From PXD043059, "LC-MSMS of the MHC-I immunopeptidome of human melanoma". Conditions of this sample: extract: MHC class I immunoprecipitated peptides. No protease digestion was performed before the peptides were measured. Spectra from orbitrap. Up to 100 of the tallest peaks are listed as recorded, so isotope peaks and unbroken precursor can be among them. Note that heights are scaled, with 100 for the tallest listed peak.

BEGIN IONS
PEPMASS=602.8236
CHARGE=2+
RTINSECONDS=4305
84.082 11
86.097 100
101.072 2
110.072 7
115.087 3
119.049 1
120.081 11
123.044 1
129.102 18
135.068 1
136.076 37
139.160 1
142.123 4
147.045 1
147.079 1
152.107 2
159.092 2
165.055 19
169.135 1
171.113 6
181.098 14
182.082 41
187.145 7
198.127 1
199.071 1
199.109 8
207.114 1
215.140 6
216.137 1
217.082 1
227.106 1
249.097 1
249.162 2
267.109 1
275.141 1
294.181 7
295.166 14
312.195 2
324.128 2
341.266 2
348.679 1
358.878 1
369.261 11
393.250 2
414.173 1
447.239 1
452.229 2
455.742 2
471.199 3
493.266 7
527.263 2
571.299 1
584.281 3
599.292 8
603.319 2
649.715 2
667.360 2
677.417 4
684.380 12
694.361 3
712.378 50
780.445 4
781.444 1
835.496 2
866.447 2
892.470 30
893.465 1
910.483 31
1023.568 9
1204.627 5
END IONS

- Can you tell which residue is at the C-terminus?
  Tyrosine, written Y.

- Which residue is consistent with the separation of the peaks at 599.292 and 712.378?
  The distance between the peaks is 113.086, which fits the residue mass of leucine or isoleucine (L/I), 113.084.

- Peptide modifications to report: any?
  No modifications to list.

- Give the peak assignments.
  y1 +Y at 182.082; y2 +L at 295.166; y4 +PT at 493.266; b4 at 452.229; b5 +F at 599.292; b6 +I at 712.378; b8 +PT at 910.483; b8^2 at 455.742; b9 +L at 1023.568; b6-18 at 694.361; b8-18 at 892.470; a5 at 571.299; a6 at 684.380; internal PT-28 at 171.113; internal PT-18 at 181.098; internal TL-28 at 187.145; internal PT at 199.109; internal TL at 215.140; internal HE-18 at 249.097; internal HE at 267.109; internal IPT-18 at 294.181; internal IPT at 312.195; internal GHE at 324.128; internal GHEF at 471.199; internal HEFI at 527.263; imm. K-17 at 84.082; imm. L/I at 86.097; imm. H at 110.072; imm. F at 120.081; imm. Y at 136.076; b8-18 isotope at 893.465

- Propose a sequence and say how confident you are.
  KGHEFIPTLY (99%)

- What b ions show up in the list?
  b4, b5, b6, b8 and b9.

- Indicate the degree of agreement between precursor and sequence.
  theoretical_mz=602.8217; error=+3.2 ppm.